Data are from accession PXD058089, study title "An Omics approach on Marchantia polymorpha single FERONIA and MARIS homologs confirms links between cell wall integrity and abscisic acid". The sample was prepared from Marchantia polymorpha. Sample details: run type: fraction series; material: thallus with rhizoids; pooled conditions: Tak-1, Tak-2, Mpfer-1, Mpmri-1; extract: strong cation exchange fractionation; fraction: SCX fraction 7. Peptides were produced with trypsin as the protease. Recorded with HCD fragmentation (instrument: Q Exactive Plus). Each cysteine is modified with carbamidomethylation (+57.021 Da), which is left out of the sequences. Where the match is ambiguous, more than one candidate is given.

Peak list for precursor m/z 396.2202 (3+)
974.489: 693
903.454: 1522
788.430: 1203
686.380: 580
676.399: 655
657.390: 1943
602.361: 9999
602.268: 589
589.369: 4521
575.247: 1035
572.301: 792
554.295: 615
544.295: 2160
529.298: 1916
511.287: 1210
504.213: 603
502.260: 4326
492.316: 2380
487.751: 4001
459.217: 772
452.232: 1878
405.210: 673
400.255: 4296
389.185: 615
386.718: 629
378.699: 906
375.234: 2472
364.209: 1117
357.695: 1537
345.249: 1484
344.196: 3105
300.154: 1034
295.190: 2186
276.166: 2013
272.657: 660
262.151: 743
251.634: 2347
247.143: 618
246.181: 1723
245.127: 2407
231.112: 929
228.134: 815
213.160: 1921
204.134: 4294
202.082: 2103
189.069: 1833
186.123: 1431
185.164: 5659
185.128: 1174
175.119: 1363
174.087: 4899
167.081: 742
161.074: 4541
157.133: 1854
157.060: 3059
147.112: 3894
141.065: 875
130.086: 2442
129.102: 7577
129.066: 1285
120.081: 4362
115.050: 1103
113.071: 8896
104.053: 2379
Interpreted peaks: y1 +K = 147.112; y2 +G = 204.134; y4 +PV = 400.255; y5 +E = 529.298; y6 +K = 657.390; y7 +M = 788.430; y8 +D = 903.454; y8^2 = 452.232; y9 +A = 974.489; y9^2 = 487.751; y10^2 +L = 544.295; b2 +VL = 213.160; y1-H2O = 129.102; y1-NH3 = 130.086; y2-H2O = 186.123; y5-H2O = 511.287; a2 = 185.164; internal LAD = 300.154; internal MKE = 389.185; internal DMKE = 504.213; immonium M = 104.053
ID: VLADMKEPVGK (very strong, 99%)
Mods: none
Error: -3.3 ppm
Backbone bonds with an ion: 9 of 10
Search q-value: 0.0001
Measured neutral mass: 1185.639 Da